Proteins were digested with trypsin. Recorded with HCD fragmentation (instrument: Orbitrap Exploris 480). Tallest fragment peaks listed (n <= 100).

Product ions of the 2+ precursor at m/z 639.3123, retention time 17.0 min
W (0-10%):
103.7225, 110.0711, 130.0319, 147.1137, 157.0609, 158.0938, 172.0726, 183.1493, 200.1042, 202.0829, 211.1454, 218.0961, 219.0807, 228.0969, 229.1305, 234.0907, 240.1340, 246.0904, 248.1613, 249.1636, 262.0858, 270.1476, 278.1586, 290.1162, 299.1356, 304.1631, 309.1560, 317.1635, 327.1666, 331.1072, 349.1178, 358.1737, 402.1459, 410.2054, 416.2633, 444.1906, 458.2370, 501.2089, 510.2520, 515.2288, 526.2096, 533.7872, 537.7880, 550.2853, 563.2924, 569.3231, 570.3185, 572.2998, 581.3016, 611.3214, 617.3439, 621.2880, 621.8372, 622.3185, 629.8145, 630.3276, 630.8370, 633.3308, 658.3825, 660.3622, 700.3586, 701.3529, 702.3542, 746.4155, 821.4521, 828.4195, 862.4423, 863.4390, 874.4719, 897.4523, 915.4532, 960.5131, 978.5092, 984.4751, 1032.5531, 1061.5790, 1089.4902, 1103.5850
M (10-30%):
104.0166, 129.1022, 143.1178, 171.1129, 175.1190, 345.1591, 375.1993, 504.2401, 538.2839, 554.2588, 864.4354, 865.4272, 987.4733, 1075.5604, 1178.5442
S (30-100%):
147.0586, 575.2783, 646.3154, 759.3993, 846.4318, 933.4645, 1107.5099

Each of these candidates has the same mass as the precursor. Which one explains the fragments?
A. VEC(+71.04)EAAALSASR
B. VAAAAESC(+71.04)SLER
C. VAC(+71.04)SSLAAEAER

C

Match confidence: fairly confident
Assignments: 143.1178 = a(2), 158.0938 = y(1)-NH3, 171.1129 = b(2), 175.1190 = y(1), 218.0961 = internal AC(+71.04)-CO, 234.0907 = internal C(+71.04)S-CO, 246.0904 = internal AC(+71.04), 262.0858 = internal C(+71.04)S, 304.1631 = y(2), 317.1635 = a(3), 331.1072 = internal C(+71.04)SS-H2O, 345.1591 = b(3), 349.1178 = internal C(+71.04)SS, 358.1737 = y(3)-NH3, 375.1993 = y(3), 501.2089 = b(5)-H2O, 504.2401 = y(4), 554.2588 = y(10)²⁺, 575.2783 = y(5), 646.3154 = y(6), 759.3993 = y(7), 828.4195 = y(8)-H2O, 846.4318 = y(8), 915.4532 = y(9)-H2O, 933.4645 = y(9), 1089.4902 = y(10)-H2O, 1107.5099 = y(10), 1178.5442 = y(11)